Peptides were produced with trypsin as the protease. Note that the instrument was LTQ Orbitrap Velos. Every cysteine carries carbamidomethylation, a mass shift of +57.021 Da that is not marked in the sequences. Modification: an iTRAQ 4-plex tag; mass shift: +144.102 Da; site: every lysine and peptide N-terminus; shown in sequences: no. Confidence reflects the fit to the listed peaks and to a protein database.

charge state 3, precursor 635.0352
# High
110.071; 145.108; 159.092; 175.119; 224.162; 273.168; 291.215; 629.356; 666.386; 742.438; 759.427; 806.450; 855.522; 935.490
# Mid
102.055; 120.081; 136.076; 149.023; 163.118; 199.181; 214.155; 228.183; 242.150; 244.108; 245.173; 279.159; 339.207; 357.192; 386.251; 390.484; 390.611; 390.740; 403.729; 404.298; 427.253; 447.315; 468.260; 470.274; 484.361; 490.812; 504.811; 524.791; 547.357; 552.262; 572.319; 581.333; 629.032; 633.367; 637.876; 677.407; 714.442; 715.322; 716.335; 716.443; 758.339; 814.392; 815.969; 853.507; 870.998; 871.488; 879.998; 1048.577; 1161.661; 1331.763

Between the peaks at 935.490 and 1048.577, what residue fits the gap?
The gap amounts to 113.087; the matching residue is leucine or isoleucine (L/I) at residue mass 113.084.

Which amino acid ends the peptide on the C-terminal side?
It is arginine (R).

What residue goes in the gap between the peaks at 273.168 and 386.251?
Observed difference: 113.083. Matching residue: leucine or isoleucine (L/I). Residue mass: 113.084.

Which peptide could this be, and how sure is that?
QLWGLLIEETEKR (high)

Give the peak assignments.
102.055 immonium E; 145.108 tag ion; 159.092 immonium W; 175.119 y1; 224.162 y2²⁺; 244.108 int WG; 245.173 a1; 273.168 b1; 339.207 y4²⁺; 357.192 int LWG; 386.251 b2; 403.729 y5²⁺; 447.315 y2; 470.274 int LWGL; 524.791 y7²⁺; 581.333 y8²⁺; 629.032 prec-H2O³⁺; 629.356 b4; 637.876 y9²⁺; 666.386 y10²⁺; 677.407 y4; 714.442 a5; 742.438 b5; 759.427 y11²⁺; 806.450 y5; 815.969 y12²⁺; 855.522 b6; 935.490 y6; 1048.577 y7; 1161.661 y8; 1331.763 y10